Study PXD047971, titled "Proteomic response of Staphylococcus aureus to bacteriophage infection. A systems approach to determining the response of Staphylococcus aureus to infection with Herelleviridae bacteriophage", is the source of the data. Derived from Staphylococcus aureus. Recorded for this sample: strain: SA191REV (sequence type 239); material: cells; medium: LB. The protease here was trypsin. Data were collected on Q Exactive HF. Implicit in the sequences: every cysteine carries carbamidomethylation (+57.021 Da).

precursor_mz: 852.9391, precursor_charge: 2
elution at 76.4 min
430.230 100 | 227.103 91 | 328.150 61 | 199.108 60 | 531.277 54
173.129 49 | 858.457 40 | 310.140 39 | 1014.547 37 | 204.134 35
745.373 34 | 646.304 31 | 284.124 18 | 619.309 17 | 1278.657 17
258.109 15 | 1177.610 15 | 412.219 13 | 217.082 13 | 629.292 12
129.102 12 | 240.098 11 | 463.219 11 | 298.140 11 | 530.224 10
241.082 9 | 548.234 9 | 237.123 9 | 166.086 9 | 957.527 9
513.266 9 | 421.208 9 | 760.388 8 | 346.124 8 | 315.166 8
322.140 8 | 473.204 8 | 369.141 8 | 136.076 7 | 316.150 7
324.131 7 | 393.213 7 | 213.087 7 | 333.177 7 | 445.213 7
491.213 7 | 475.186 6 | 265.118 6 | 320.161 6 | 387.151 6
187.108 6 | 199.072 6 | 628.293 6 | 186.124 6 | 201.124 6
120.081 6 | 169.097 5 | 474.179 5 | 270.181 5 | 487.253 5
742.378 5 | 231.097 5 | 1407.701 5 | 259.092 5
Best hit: SIPETYGVIVDTPEGK [0.99]
Mods: none; Formula: C76H121N17O27; Calculated mass: 1703.8618 Da; Specificity: one end was not made by the enzyme; Residues whose order the peaks leave open: S1-I2, G15-K16
Peak labels: y2 204.134, y3 333.177, y4 430.230, y5 531.277, y6 646.304, y7 745.373, y8 858.457, y9 957.527, y10 1014.547, y11 1177.610, y12 1278.657, y13 1407.701, b2 201.124, y1-H2O 129.102, y2-H2O 186.124, y2-NH3 187.108, y3-H2O 315.166, y3-NH3 316.150, y4-H2O 412.219, y5-H2O 513.266, y6-H2O 628.293, a2 173.129, a3 270.181, DT-H2O internal 199.072, TP internal 199.108, ET-H2O internal 213.087, DT internal 217.082, PE internal 227.103, ET internal 231.097, TY-CO internal 237.123, TY internal 265.118, PEG internal 284.124, PET-H2O internal 310.140, YGV internal 320.161, TYG internal 322.140, PET internal 328.150, TYGV internal 421.208, PETY internal 491.213, PETYG internal 548.234, imm Y 136.076